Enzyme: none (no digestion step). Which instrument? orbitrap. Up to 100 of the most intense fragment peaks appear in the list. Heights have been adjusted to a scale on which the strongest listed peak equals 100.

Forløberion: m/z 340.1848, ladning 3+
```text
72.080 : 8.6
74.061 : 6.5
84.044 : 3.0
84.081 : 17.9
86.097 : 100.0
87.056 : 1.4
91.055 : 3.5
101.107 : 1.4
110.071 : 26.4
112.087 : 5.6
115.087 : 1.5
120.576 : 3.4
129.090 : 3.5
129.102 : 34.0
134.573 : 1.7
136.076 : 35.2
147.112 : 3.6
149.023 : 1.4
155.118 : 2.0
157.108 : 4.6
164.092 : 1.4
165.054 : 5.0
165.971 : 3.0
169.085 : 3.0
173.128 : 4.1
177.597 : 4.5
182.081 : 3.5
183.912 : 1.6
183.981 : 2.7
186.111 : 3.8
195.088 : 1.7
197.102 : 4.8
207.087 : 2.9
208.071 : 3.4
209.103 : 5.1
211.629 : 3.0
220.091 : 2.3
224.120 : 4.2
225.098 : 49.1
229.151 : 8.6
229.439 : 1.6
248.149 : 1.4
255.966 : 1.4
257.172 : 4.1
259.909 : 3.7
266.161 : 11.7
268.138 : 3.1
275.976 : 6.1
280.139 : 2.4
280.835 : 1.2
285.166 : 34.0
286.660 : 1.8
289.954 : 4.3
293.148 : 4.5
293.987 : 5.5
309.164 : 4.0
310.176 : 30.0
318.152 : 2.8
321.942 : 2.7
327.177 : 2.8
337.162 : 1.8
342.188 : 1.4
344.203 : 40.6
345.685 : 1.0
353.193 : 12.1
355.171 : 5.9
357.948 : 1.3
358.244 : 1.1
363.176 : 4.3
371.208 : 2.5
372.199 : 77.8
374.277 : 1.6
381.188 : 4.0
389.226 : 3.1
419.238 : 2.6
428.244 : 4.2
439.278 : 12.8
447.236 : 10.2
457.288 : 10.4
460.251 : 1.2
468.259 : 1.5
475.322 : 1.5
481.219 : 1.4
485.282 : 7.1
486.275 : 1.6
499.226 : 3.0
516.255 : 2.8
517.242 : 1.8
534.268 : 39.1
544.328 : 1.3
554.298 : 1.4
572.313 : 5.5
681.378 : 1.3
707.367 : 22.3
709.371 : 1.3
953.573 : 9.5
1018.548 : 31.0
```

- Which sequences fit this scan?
    RQSISHKY, probability 0.99

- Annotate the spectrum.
  84.044	Q-17 immonium
84.081	K-17 immonium
86.097	L/I immonium
101.107	K immonium
110.071	H immonium
112.087	R-17 immonium
134.573	b2-17(2+)
136.076	Y immonium
177.597	b3-18(2+)
182.081	y1
197.102	internal-SH-28
207.087	internal-SH-18
224.120	y3(2+)
225.098	internal-SH
257.172	a2
266.161	internal-HK
268.138	b2-17
285.166	b2
286.660	b5(2+)
293.148	y2-17
310.176	y2
344.203	a3
353.193	internal-SHK
355.171	b3-17
372.199	b3
419.238	b7(2+)
447.236	y3
457.288	a4
468.259	b4-17
485.282	b4
516.255	y4-18
517.242	y4-17
534.268	y4
554.298	b5-18
572.313	b5
681.378	a6
709.371	b6
1018.548	precursor

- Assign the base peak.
  m/z 86.097 = L/I immonium; the immonium ion of leucine or isoleucine.

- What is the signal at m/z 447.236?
  The ion y3 gives the peak at m/z 447.236; it corresponds to the last 3 residues (HKY), charge 1+.

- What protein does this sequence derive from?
  Dymeclin (DYM, Q7RTS9), residues 194 to 201.